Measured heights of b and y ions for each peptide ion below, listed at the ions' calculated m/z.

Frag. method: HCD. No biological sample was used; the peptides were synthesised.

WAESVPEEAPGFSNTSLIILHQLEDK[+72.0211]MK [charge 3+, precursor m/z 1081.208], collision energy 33
147.11 13 y1+
258.12 59 b2+
278.15 8 y2+
387.17 37 b3+
474.20 26 b4+
478.27 39 y3+
573.27 17 b5+
593.30 19 y4+
722.34 13 y5+
835.42 19 y6+
963.48 23 y7+
971.52 5 y16++
1073.56 10 y18++
1100.54 57 y8+
1122.09 100 y19++
1157.61 23 y20++
1213.62 43 y9+
1222.13 4 y21++
1326.71 50 y10+
1335.18 60 y23++
1439.79 19 y11+
1552.88 5 y12+
1639.91 13 y13+
1740.96 9 y14+
1855.00 8 y15+
1942.03 8 y16+

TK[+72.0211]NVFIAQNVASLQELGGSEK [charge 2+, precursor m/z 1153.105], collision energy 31
147.11 9 y1+
276.16 6 y2+
302.17 81 b2+
363.19 8 y3+
416.21 100 b3+
420.21 19 y4+
477.23 56 y5+
515.28 84 b4+
590.31 32 y6+
629.84 1 b11++
662.35 32 b5+
666.34 6 y13++
673.36 4 b12++
719.36 21 y7+
765.89 1 y15++
775.43 25 b6+
846.47 10 b7+
847.42 23 y8+
943.50 2 b17++
960.50 21 y9+
974.53 6 b8+
1047.53 45 y10+
1080.05 1 b20++
1088.57 9 b9+
1102.58 1 y20++
1118.57 64 y11+
1187.64 9 b10+
1217.64 17 y12+
1258.68 1 b11+
1331.68 34 y13+
1345.71 1 b12+
1458.80 1 b13+
1459.74 21 y14+
1530.78 64 y15+
1586.85 1 b14+
1643.86 20 y16+
1790.93 24 y17+
1828.98 1 b16+
1890.00 4 y18+

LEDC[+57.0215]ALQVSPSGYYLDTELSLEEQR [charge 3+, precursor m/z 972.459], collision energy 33
175.12 31 y1+
243.13 12 b2+
303.18 32 y2+
358.16 7 b3+
432.22 28 y3+
561.26 35 y4+
589.23 24 b5+
674.35 41 y5+
702.31 20 b6+
761.38 100 y6+
830.37 16 b7+
874.46 75 y7+
929.44 16 b8+
950.45 8 y16++
1003.51 35 y8+
1016.47 19 b9+
1104.55 49 y9+
1219.58 78 y10+
1257.58 5 b12+
1332.66 35 y11+
1420.64 6 b13+
1495.73 25 y12+
1658.79 6 y13+
1715.81 5 y14+